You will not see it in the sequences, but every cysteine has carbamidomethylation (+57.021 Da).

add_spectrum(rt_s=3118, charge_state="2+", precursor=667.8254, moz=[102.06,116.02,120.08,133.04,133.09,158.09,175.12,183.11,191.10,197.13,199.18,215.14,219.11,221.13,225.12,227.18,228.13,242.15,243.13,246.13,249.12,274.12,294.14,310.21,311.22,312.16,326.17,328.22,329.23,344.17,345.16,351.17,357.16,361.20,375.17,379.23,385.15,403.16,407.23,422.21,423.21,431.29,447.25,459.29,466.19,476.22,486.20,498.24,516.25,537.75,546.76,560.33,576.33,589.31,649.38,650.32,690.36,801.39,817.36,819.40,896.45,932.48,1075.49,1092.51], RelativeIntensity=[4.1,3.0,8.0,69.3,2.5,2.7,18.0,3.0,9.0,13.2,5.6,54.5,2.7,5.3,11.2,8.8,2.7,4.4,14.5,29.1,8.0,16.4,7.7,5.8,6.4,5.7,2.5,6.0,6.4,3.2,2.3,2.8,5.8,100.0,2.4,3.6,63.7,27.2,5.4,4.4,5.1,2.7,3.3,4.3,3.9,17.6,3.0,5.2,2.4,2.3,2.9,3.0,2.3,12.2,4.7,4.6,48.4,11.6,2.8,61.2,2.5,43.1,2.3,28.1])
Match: ELCLETIDWR
Confidence: secure, 99%
Mods: only the fixed ones; Theoretical neutral mass: 1333.6336 Da; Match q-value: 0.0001; Protein match: Sll1961 protein (sll1961, P73804); Species: Synechocystis sp.; Order not shown by the fragments: E1-L2
Interpreted peaks: 102.06 a1, 133.04 imm. C(cam), 158.09 y1-NH3, 175.12 y1, 215.14 a2, 225.12 b2-H2O, 243.13 b2, 246.13 LC-CO internal, 274.12 LC internal, 344.17 y2-NH3, 361.20 y2, 375.17 a3, 385.15 b3-H2O, 403.16 b3, 476.22 y3, 498.24 b4-H2O, 516.25 b4, 537.75 y8-H2O^2+, 546.76 y8^2+, 589.31 y4, 690.36 y5, 801.39 y6-H2O, 819.40 y6, 932.48 y7, 1075.49 y8-NH3, 1092.51 y8

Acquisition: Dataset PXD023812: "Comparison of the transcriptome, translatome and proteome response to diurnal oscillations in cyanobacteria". Derived from Synechocystis sp. PCC 6803 substr. GT-I. Sample details: strain: PCC 6803 substrain GT-I; material: cells; medium: BG-11; setting: turbidostat photobioreactor, artificial day-night light regime, 7% CO2. The digesting enzyme was trypsin. The measurements used Q Exactive HF as the mass spectrometer and HCD for fragmentation.